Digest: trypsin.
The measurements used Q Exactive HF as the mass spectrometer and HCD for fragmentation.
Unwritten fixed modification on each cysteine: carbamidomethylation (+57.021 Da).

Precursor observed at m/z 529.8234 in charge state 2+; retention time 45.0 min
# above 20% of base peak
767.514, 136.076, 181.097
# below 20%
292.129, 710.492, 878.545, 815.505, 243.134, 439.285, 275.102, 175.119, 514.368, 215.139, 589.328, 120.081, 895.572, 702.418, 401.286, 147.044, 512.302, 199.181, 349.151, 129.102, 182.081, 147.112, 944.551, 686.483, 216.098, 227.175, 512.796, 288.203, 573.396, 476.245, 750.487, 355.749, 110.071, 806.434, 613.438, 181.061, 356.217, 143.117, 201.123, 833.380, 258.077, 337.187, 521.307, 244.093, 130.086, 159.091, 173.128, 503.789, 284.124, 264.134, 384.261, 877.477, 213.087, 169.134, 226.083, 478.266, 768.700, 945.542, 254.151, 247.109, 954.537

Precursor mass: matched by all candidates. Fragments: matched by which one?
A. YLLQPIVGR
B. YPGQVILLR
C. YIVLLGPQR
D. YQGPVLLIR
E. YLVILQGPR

Answer: D
Matched fragment ions of the b and y series: 2 for A, 6 for B, 2 for C, 12 for D and 2 for E.

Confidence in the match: almost certain, 99%
Assigned peaks: y1+ = 175.119; y2+ = 288.203; y3+ = 401.286; y4+ = 514.368; y5+ = 613.438; y6+ = 710.492; y6++ = 355.749; y7+ = 767.514; y7++ = 384.261; y8+ = 895.572; b2+ = 292.129; b3+ = 349.151; y7-NH3+ = 750.487; y8-NH3+ = 878.545; b2-NH3+ = 275.102; a2+ = 264.134; precursor-NH3++ = 521.307; LL-CO internal = 199.181; LL internal = 227.175; GPV internal = 254.151; imm(Y) = 136.076